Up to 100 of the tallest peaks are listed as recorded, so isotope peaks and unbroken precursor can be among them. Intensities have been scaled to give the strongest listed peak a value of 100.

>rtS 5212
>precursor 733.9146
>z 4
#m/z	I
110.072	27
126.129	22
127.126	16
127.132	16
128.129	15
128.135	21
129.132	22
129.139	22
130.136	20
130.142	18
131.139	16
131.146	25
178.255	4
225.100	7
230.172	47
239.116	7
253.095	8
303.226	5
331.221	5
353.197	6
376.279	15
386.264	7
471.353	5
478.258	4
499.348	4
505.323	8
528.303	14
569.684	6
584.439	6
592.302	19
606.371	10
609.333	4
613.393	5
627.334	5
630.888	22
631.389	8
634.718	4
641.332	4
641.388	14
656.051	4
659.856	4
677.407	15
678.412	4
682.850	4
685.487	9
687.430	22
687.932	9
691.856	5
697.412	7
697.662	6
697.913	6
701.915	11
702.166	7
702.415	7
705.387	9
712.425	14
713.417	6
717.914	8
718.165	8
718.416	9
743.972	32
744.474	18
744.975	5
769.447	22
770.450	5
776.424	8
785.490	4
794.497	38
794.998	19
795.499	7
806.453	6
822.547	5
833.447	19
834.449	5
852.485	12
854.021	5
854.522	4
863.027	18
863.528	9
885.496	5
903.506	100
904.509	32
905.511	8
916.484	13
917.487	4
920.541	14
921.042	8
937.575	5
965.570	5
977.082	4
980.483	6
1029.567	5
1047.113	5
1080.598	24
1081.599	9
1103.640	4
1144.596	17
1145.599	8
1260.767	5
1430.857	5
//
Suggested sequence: (+229.16)-TM(+15.99)NLAGM(+15.99)IDHTLLK(+229.16)PEATEK(+229.16)
Estimated confidence: near certain
Modified residues: a TMT 6/10/11-plex tag on the N-terminus, oxidation on M2, oxidation on M7, a TMT 6/10/11-plex tag on K14 and a TMT 6/10/11-plex tag on K20; Calculated monoisotopic mass: 2931.6018 Da; Precursor mass error: +9.4 ppm; Backbone bonds with an ion: 19 of 19; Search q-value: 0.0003; Observed mass: 2931.629 Da
Fragment assignments: 110.07: H immonium, 126.13: reporter, 127.13: reporter, 127.13: reporter, 128.13: reporter, 128.14: reporter, 129.13: reporter, 129.14: reporter, 130.14: reporter, 130.14: reporter, 131.14: reporter, 131.15: reporter, 225.10: internal-DH-CO, 230.17: tag ion, 239.12: internal-HT, 253.10: internal-DH, 303.23: a1, 331.22: b1, 376.28: y1, 471.35: internal-LK(+229.16), 478.26: b2, 505.32: y2, 528.30: b3-CH4SO, 584.44: internal-LLK(+229.16), 592.30: b3, 606.37: y3, 630.89: y7 2+, 631.39: y7 2+ iso1, 641.39: b4-CH4SO, 677.41: y4, 678.41: y4 iso1, 685.49: internal-TLLK(+229.16), 687.43: y8 2+, 687.93: y8 2+ iso1, 705.39: b4, 712.43: b5-CH4SO, 717.91: precursor-CH4SO 4+, 718.17: precursor-CH4SO 4+ iso1, 718.42: precursor-CH4SO 4+ iso2, 743.97: y9 2+, 744.47: y9 2+ iso1, 744.98: y9 2+ iso2, 769.45: b6-CH4SO, 770.45: b6-CH4SO iso1, 776.42: b5, 785.49: y10-H2O 2+, 794.50: y10 2+, 795.00: y10 2+ iso1, 795.50: y10 2+ iso2, 806.45: y5, 833.45: b6, 834.45: b6 iso1, 854.02: y11-H2O 2+, 854.52: y11-H2O 2+ iso1, 863.03: y11 2+, 863.53: y11 2+ iso1, 885.50: y6-H2O, 903.51: y6, 904.51: y6 iso1, 905.51: y6 iso2, 916.48: b7-CH4SO, 917.49: b7-CH4SO iso1, 920.54: y12 2+, 921.04: y12 2+ iso1, 977.08: y13 2+, 980.48: b7, 1029.57: b8-CH4SO, 1144.60: b9-CH4SO, 1145.60: b9-CH4SO iso1, 1260.77: y7

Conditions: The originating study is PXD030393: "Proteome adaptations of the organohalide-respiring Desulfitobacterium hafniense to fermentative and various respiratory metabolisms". The sample originates from Desulfitobacterium hafniense DCB-2. Conditions of this sample: strain: DCB-2; material: cells; extract: OFF-Gel peptide fraction; fraction: 05. The protease here was trypsin. Instrument: Orbitrap Fusion Lumos; fragmentation: HCD.